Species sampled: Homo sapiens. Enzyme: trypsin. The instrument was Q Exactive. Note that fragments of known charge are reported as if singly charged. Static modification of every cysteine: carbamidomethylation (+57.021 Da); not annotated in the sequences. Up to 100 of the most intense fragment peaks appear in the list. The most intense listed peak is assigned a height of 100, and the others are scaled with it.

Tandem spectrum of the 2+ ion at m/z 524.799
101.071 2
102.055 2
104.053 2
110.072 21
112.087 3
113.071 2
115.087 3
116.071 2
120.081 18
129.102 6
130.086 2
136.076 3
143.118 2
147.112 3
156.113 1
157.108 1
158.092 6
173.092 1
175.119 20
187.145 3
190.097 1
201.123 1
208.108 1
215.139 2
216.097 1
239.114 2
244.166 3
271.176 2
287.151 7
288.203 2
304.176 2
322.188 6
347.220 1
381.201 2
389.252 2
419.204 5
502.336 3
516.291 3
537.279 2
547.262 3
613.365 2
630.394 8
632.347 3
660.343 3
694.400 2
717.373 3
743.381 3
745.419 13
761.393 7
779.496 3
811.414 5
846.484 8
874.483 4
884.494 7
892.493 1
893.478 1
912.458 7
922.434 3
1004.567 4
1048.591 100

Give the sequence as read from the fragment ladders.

The precursor at m/z 524.799, charge 2+, has a neutral mass of 1047.583 Da.

We read the y series from the C-terminus, starting from water plus a proton (19.018):
y1 175.119: +156.101 = R
y2 288.203: +113.084 = L/I
y3 389.252: +101.049 = T
y4 502.336: +113.084 = L/I
y5 630.394: +128.058 = Q
y6 745.419: +115.025 = D
Final y -> MH+: 303.17 = perhaps F + R (order unknown)

b series read N-terminus first; origin at a proton (1.007):
b2 304.176: +303.169 = perhaps F + R (order unknown)
b3 419.204: +115.028 = D
b4 547.262: +128.058 = Q
b5 660.343: +113.081 = L/I
b6 761.393: +101.050 = T
b7 874.483: +113.090 = L/I
Delta (MH+ - H2O - last b): 156.10 = R

These steps get as far as [gap 303.169]DQLTLR, leaving the gaps open. Leu and Ile weigh the same, so both are written L.

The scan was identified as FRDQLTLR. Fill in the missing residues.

FR weighs 303.170, for the gap of 303.169.
The whole peptide comes to 1047.583 Da, against 1047.583 measured.

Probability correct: 0.99
Ion assignments: 175.119 y(1) +R | 288.203 y(2) +L | 389.252 y(3) +T | 502.336 y(4) +L | 630.394 y(5) +Q | 745.419 y(6) +D | 304.176 b(2) +FR | 419.204 b(3) +D | 547.262 b(4) +Q | 660.343 b(5) +L | 761.393 b(6) +T | 381.201 b(6) 2+ | 874.483 b(7) +L | 157.108 y(1)-H2O | 158.092 y(1)-NH3 | 271.176 y(2)-NH3 | 613.365 y(5)-NH3 | 884.494 y(7)-NH3 | 287.151 b(2)-NH3 | 743.381 b(6)-H2O | 846.484 a(7) | 516.291 precursor-NH3 2+ | 1048.591 precursor | 101.071 imm(Q) | 112.087 imm(R-NH3) | 120.081 imm(F)